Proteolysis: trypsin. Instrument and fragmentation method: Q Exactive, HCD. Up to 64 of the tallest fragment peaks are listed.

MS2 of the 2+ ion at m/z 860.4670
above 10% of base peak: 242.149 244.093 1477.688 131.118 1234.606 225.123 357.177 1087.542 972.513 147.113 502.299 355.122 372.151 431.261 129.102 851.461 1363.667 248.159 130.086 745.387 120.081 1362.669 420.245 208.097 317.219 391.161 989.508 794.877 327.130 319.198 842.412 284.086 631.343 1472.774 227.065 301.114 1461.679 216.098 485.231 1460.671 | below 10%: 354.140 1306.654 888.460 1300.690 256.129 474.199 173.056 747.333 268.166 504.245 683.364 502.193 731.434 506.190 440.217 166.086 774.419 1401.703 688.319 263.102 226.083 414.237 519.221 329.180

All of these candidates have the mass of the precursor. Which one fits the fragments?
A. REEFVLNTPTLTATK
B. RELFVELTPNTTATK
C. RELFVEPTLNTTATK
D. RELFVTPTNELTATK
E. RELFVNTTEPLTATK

The answer is REEFVLNTPTLTATK, option A.

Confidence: 0.99
What each peak is:
y1+ +K	147.113
y2+ +T	248.159
y3+ +A	319.198
y4+ +T	420.245
y7+ +PTL	731.434
b6+	774.419
b7+ +N	888.460
b8+ +T	989.508
b11+ +PTL	1300.690
b13+ +TA	1472.774
y1-H2O+	129.102
y1-NH3+	130.086
precursor-H2O++	851.461
F immonium	120.081
Further peaks fit a co-eluting peptide: IQDGAFDINNEANGIK, charge 2, m/z 859.92; its peaks: b2+ 242.149, y3+ 317.219, b3+ 357.177, y4+ 431.261, y5+ 502.299, y6+ 631.343, y7+ 745.387, b7+ 747.333, y9+ 972.513, y10+ 1087.542, y11+ 1234.606, y13+ 1362.669, y14+ 1477.688